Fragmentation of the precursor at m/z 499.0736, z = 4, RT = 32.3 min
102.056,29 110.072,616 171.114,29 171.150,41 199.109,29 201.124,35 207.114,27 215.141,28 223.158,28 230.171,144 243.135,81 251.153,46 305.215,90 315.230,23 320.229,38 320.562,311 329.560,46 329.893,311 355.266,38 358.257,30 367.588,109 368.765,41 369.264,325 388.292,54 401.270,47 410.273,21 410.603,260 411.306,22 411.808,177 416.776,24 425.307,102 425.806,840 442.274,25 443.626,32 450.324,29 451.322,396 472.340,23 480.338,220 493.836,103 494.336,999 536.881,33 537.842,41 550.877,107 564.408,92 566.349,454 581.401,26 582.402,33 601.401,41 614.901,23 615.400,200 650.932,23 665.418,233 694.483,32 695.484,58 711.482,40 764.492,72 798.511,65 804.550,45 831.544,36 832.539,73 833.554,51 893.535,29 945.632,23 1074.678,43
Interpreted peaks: 102.056 imm E; 110.072 imm H; 215.141 internal LE-CO; 223.158 internal IH-CO; 243.135 internal LE; 251.153 internal IH; 305.215 intact tag; 329.893 b3^3; 367.588 b4^3; 369.264 b1^2; 410.603 b5^3; 425.806 b2^2; 443.626 b6^3; 451.322 y1; 494.336 b3^2; 550.877 b4^2; 566.349 y2; 615.400 b5^2; 665.418 y3; 764.492 y4; 893.535 y5
Best match: (tmtpro)-K(tmtpro)IHLEVVDK(tmtpro)
Match confidence: secure
Modifications: a TMTpro tag on the N-terminus, a TMTpro tag on K1 and a TMTpro tag on K9
Monoisotopic mass: 1992.2553 Da
Bonds covered: 8 of 8
Protein match: Sodium channel regulatory subunit beta-1 (Scn1b, P97952)
Residues: 141-149

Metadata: Material from Mus musculus was analysed. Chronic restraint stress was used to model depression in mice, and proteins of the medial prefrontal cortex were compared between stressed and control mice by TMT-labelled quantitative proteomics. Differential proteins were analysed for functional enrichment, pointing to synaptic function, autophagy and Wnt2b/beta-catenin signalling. Sample conditions: material: medial prefrontal cortex. The proteins underwent trypsin digestion. Mass spectrometer: Orbitrap Fusion Lumos.